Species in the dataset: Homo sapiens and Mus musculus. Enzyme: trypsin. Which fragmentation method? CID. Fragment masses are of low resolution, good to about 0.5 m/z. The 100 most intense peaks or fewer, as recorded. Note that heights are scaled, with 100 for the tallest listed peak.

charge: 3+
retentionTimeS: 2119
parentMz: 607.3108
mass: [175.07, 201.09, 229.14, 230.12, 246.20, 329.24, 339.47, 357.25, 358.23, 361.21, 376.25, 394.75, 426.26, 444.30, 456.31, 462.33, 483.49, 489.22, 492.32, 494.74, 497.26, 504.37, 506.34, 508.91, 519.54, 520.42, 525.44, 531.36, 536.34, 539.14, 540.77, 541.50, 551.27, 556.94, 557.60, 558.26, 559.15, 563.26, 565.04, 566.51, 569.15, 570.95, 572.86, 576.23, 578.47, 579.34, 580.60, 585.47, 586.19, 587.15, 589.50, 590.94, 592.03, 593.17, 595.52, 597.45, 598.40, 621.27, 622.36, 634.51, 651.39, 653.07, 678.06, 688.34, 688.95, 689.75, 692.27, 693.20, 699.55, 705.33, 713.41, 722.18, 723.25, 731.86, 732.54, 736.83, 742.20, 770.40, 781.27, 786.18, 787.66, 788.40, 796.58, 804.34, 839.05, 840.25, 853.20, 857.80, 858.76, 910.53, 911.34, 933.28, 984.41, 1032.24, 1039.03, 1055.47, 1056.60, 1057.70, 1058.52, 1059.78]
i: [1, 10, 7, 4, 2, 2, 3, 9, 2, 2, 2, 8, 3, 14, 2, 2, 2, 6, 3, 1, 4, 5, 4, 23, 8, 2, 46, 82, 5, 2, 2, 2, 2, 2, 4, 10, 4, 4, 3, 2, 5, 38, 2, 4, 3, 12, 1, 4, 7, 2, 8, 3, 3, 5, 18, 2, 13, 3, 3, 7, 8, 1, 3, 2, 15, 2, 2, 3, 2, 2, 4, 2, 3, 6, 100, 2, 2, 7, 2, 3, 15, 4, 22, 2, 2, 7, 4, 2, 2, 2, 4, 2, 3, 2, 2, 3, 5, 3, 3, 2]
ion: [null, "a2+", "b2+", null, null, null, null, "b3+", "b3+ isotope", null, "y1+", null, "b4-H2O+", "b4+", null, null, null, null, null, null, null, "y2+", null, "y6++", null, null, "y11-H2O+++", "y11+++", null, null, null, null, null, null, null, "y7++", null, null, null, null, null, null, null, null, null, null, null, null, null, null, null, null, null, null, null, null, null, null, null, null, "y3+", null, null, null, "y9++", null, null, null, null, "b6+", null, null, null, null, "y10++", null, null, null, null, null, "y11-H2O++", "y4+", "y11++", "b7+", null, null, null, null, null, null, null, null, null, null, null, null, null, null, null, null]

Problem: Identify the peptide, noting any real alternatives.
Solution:
1. DIQSC[+57.0215]TVEVHFQK[+229.1629] | confident, 99%

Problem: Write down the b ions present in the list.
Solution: b2, b3, b4, b6 and b7.